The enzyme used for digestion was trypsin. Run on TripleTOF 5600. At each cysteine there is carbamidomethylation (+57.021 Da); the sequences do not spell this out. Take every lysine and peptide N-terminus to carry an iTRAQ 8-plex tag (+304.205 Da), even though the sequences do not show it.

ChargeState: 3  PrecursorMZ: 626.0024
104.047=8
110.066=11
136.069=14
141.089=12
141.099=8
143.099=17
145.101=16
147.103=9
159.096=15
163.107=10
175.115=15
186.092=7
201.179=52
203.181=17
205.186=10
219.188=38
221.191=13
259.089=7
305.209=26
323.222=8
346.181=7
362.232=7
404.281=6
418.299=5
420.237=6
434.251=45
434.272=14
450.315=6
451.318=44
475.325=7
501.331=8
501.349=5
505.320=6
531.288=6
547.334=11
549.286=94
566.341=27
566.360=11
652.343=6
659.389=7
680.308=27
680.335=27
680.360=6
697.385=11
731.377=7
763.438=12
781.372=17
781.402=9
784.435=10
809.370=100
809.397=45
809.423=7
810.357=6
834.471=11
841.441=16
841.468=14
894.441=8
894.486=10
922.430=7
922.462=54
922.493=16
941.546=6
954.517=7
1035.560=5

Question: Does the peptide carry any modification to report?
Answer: No, none to report.

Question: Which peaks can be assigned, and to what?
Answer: 451.318 y1+, 566.341 y2+, 697.385 y3+, 841.441 y5+, 954.517 y6+, 434.251 b1+, 549.286 b2+, 680.335 b3+, 809.370 b4+, 922.462 b5+, 680.360 y3-NH3+, 781.372 a4+

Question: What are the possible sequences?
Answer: EDMELIGSMDK (confidence 99%)

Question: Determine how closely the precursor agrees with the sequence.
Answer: From the calculated m/z, 625.9932, an error of +14.6 ppm follows.

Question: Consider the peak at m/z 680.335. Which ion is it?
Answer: What appears at m/z 680.335 is b3+, namely the first 3 residues (EDM), charge 1+.

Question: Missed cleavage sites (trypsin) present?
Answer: No.

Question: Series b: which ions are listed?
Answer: b1, b2, b3, b4 and b5.